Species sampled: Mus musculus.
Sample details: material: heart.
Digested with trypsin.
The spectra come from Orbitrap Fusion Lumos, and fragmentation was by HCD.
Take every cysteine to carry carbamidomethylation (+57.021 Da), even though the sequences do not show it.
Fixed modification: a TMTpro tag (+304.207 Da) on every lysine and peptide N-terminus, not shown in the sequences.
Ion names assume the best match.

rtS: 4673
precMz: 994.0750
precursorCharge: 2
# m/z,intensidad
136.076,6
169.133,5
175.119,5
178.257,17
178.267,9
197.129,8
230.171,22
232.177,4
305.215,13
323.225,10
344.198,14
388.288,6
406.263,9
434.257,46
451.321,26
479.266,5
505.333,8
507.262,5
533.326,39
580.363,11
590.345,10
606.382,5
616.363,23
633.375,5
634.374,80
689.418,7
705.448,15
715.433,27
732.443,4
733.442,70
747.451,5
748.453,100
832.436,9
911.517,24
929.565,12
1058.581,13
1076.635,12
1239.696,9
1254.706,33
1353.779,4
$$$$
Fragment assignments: 451.32 (y1) | 580.36 (y2) | 748.45 (y4) | 911.52 (y5) | 1058.58 (y6) | 1254.71 (y8) | 1353.78 (y9) | 434.26 (b1) | 533.33 (b2) | 634.37 (b3) | 733.44 (b4) | 929.57 (b6) | 1076.64 (b7) | 1239.70 (b8) | 616.36 (b3-H2O) | 715.43 (b4-H2O) | 406.26 (a1) | 505.33 (a2) | 606.38 (a3) | 705.45 (a4) | 169.13 (internal VP-CO) | 197.13 (internal VP) | 344.20 (internal PVF) | 507.26 (internal PVFY) | 136.08 (Imm-Y) | 305.22 (intact tag)
Top candidate: EVTVPVFYPAEK
How sure: 99%
Monoisotopic mass: 1986.1323 Da; Precursor error: +1.6 ppm; Matched intensity: 84%; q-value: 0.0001; Observed mass: 1986.135 Da; Order taken from the database: P5-V6, P9-A10